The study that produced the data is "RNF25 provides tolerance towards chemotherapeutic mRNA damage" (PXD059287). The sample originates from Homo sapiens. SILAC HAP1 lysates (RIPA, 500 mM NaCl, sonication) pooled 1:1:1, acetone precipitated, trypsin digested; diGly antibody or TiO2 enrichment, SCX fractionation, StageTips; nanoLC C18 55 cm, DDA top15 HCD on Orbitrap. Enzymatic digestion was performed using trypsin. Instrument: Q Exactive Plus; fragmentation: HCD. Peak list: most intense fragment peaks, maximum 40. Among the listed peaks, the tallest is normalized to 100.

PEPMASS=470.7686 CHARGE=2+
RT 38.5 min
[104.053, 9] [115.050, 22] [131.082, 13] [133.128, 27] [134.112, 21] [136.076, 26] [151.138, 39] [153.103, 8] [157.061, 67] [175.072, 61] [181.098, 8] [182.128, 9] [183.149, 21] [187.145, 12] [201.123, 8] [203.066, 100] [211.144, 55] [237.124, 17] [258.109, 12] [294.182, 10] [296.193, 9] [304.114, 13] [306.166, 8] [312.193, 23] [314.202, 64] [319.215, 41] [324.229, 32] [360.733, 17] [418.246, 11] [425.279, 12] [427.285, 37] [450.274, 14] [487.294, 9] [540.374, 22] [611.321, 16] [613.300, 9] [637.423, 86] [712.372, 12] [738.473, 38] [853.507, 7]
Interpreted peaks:
mz,ion
151.14,y1
314.20,y2
427.29,y3
540.37,y4
637.42,y5
319.22,y5^2
738.47,y6
203.07,b2
304.11,b3
133.13,y1-18
134.11,y1-17
296.19,y2-18
360.73,y6-18^2
418.25,y7-18^2
175.07,a2
183.15,internal-PL-28
211.14,internal-PL
294.18,internal-TPL-18
312.19,internal-TPL
324.23,internal-PLI
425.28,internal-TPLI
487.29,internal-PLIY
136.08,Imm-Y
Interpretation: SDTPLIYK[Label:2H(4)] (99%)
Modifications: a SILAC label on K8; Elemental formula: C43H65[2H]4N9O14; Calculated monoisotopic mass: 939.5215 Da; Mass error: +1.2 ppm; Share of listed intensity explained: 76%; Cleavages seen: 6 of 7; Residues the ladder does not order: S1-D2